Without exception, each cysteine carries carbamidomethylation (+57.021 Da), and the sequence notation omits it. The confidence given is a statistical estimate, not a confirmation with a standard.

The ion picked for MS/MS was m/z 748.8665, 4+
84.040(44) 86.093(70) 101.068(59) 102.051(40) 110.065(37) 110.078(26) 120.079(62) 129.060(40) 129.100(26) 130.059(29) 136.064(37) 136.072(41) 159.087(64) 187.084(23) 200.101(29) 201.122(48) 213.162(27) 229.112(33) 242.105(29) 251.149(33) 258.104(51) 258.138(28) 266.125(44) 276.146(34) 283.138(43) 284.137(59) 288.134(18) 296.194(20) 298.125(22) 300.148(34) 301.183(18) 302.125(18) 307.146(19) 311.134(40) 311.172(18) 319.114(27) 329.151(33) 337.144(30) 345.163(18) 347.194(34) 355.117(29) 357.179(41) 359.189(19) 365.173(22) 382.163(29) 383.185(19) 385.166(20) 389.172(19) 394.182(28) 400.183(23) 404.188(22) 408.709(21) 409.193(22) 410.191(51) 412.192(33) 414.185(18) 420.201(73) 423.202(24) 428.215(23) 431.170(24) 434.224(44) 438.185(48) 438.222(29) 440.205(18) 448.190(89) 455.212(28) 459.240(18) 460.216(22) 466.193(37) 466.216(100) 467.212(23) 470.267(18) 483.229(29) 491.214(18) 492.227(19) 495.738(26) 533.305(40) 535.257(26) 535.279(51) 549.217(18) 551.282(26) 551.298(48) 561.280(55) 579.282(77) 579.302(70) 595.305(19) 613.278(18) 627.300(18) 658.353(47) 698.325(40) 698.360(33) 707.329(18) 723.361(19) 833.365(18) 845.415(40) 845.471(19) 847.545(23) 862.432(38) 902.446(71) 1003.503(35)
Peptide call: EAQHIPWQAAGAEVIVECTGFYTSAEK
How sure: highly likely
Mods: only the fixed ones; Error: +9.9 ppm; Bond coverage: 9 of 26; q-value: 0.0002; Precursor neutral mass: 2991.437 Da; Residues the ladder does not order: E1-Q3, H4-I5, P6-W7, A9-G20, A25-K27
Assigned peaks: 120.079 is F immonium; 311.134 is b3-H2O; 329.151 is b3; 347.194 is y3; 423.202 is y7 2+; 434.224 is y4; 448.190 is b4-H2O; 495.738 is b8 2+; 535.279 is y5; 551.298 is a5; 561.280 is b5-H2O; 579.282 is b5; 698.325 is y6; 845.415 is y7; 862.432 is b7

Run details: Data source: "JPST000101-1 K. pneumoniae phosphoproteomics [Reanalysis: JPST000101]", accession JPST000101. The biological source of the sample is Klebsiella pneumoniae. Proteolysis: trypsin. Source instrument: TripleTOF 5600.